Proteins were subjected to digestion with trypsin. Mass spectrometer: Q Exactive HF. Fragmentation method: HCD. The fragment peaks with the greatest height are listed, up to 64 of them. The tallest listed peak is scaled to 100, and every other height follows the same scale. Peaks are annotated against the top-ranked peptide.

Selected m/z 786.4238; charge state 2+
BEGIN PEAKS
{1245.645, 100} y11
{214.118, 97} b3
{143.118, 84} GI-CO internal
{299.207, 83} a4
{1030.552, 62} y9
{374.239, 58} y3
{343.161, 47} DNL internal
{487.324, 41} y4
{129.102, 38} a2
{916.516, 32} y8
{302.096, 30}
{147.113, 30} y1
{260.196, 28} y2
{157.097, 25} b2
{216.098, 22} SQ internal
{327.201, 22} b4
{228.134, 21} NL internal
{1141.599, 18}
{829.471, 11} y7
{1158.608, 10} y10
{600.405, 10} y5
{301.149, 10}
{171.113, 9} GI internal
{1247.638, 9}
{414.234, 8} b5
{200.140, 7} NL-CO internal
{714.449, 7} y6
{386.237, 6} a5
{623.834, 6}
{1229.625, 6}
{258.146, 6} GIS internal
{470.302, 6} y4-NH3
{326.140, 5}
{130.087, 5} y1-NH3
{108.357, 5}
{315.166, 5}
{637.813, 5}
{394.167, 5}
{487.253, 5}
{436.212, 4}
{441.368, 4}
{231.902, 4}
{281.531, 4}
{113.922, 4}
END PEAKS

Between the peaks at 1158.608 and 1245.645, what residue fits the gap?
The match is serine (S): gap 87.037, residue mass 87.032.

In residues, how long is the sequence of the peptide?
The peptide is 15 residues long.

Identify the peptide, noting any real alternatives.
1. GVGISQNSDNLLNLK	0.99

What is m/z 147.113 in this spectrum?
The ion y1 accounts for m/z 147.113: the last residue (K), charge 1+.

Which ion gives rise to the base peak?
That peak, m/z 1245.645, is y11: the last 11 residues (SQNSDNLLNLK), charge 1+.